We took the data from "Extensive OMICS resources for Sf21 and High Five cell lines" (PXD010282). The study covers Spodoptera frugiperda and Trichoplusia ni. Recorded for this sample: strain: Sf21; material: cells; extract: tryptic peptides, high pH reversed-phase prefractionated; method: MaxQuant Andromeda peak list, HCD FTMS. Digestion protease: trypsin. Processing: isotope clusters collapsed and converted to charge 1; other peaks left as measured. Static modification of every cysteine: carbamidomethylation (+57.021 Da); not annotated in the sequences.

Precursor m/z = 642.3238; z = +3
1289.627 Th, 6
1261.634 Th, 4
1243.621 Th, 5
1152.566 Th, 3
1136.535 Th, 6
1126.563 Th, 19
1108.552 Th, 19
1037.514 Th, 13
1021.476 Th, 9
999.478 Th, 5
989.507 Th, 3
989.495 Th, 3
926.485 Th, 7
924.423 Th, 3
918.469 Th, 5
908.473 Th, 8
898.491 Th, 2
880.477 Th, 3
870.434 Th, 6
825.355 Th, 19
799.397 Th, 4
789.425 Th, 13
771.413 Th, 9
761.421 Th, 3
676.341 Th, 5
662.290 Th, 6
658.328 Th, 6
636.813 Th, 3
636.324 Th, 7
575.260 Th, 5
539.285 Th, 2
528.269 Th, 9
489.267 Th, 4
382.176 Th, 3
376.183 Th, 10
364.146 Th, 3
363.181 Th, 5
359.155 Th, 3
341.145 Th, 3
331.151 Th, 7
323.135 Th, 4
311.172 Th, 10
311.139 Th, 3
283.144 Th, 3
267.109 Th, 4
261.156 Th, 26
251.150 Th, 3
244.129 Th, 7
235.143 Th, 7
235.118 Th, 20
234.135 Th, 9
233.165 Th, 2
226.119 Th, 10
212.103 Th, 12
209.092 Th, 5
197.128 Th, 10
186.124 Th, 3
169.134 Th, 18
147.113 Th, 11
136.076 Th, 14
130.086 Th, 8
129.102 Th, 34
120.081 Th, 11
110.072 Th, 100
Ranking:
1. HPNVVELHEAYFIDNK: 99%
Modified residues: none; Formula: C88H129N23O26; Calculated monoisotopic mass: 1923.9479 Da; Mass error: +0.9 ppm; Cleavages seen: 11 of 15; Residues the ladder does not order: H1-P2, N3-E6
Peak annotations:
110.07 → immonium H
120.08 → immonium F
129.10 → y1-H2O
130.09 → y1-NH3
136.08 → immonium Y
147.11 → y1
212.10 → PN internal
235.12 → b2
244.13 → y2-NH3
251.15 → LH internal
261.16 → y2
267.11 → HE internal
283.14 → YF-CO internal
311.14 → YF internal
311.17 → PNV internal
331.15 → b3-H2O
359.16 → y3-NH3
376.18 → y3
382.18 → AYF internal
489.27 → y4
528.27 → b9(2+)
539.29 → PNVVE internal
658.33 → b6-H2O
676.34 → b6
771.41 → b7-H2O
789.43 → b7
799.40 → y6
870.43 → y7
898.49 → a8
908.47 → b8-H2O
926.49 → b8
999.48 → y8
1037.51 → b9-H2O
1108.55 → b10-H2O
1126.56 → b10
1136.54 → y9
1261.63 → a11
1289.63 → b11